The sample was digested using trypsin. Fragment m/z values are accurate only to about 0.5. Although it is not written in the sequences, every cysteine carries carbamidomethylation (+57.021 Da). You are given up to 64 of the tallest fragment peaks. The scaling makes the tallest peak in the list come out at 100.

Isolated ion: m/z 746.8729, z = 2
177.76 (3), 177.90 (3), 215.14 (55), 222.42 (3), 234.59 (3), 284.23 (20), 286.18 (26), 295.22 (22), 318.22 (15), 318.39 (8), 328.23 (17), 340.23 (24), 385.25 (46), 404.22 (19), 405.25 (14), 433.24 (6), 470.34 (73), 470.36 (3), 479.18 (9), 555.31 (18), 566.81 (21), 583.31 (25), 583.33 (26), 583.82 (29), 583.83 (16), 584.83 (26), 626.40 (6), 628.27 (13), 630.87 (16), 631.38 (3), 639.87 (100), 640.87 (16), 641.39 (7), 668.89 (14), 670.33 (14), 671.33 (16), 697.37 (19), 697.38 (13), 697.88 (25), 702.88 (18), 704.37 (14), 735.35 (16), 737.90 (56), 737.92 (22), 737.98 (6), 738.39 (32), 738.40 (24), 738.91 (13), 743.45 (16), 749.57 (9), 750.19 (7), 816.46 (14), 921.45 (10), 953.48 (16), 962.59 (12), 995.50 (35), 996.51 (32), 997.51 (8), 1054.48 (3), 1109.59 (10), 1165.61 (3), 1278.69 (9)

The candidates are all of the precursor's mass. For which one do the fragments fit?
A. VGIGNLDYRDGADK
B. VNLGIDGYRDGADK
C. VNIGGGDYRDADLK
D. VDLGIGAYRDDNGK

D fits best. Ion matches (b and y): 4 for A, 7 for B, 6 for C and 14 for D.

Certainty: confident
Fragment annotation: {"b2": 215.14, "y3": 318.22, "b3": 328.23, "b4": 385.25, "y4": 433.24, "a5": 470.36, "b6": 555.31, "y11(2+)": 583.33, "b7": 626.40, "y12-H2O(2+)": 630.87, "y12(2+)": 639.87, "y13(2+)": 697.37, "y6": 704.37, "parent-H2O(2+)": 737.90, "y8-NH3": 921.45, "y9": 995.50, "y11": 1165.61, "y12": 1278.69}